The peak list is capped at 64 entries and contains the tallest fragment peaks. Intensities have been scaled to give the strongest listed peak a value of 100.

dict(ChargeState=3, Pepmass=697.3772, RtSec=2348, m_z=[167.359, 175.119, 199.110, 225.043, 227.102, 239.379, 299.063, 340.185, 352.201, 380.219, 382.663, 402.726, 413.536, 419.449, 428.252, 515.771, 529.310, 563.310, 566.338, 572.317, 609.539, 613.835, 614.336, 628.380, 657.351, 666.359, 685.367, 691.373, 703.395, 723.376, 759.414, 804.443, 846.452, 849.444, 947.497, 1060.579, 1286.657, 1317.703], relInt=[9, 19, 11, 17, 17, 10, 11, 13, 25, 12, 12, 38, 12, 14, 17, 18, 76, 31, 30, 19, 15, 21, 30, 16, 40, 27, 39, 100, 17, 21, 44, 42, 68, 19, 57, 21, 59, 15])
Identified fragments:
175.12 y1 +R
529.31 y5
628.38 y6 +V
759.41 y7 +M
380.22 y7^2
846.45 y8 +S
947.50 y9 +T
1060.58 y10 +L
1286.66 y12 +PE
566.34 b5
703.40 b6 +H
352.20 b6^2
804.44 b7 +T
402.73 b7^2
515.77 b9^2 +PE
572.32 b10^2 +L
666.36 b12^2 +TS
685.37 y13-H2O^2
563.31 b10-H2O^2
613.84 b11-H2O^2
614.34 b11-NH3^2
657.35 b12-H2O^2
723.38 b13-NH3^2
691.37 prec-H2O^3
227.10 int. PE
340.19 int. PEL
ID: RPLAQHTPELTSMVPASVR 99%
Mods: none
Elemental formula: C90H152N28O27S
Calculated mass: 2089.1102 Da
Stretches of unproven order: R1-Q5, P8-E9, P15-V18

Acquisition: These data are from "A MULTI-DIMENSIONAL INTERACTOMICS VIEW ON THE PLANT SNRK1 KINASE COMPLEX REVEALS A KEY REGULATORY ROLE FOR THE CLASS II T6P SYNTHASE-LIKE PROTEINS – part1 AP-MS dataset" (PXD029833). Derived from Arabidopsis thaliana. Proteins were digested with trypsin.